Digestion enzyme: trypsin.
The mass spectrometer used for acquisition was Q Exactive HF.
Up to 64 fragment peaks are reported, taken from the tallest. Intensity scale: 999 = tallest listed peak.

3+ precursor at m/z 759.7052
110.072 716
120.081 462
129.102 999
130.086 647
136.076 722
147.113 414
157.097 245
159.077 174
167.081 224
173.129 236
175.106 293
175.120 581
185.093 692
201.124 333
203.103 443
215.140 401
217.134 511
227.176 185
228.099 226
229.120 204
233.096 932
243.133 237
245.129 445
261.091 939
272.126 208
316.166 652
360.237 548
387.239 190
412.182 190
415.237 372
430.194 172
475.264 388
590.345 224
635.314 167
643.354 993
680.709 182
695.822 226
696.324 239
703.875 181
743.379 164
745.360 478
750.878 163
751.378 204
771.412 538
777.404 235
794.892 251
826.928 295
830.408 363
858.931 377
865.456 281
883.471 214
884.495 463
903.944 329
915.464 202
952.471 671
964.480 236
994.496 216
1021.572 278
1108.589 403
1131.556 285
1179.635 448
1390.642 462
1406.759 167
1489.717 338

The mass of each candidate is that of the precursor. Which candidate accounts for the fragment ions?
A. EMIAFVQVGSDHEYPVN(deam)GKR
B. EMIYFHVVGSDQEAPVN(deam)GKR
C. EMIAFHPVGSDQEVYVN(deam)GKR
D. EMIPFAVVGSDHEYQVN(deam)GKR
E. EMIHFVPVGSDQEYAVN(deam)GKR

EMIPFAVVGSDHEYQVN(deam)GKR, choice D. The matched b and y ions number 5 for A, 5 for B, 5 for C, 15 for D and 5 for E.

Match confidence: high
What each peak is: 261.09 b2, 233.10 a2, 136.08 imm Y, 110.07 imm H, 952.47 y17²⁺, 316.17 int(PFA), 175.12 y1, 360.24 y3, 745.36 y13²⁺, 120.08 imm F, 1390.64 y12, 475.26 y4, 415.24 int(PFAV), 830.41 y15²⁺, 1489.72 y13, 903.94 y16²⁺, 1131.56 y9, 865.46 y7, 794.89 y14²⁺, 696.32 y12²⁺ iso1, 695.82 y12²⁺, 994.50 y8, 272.13 int(VN(deam)G), 635.31 y17³⁺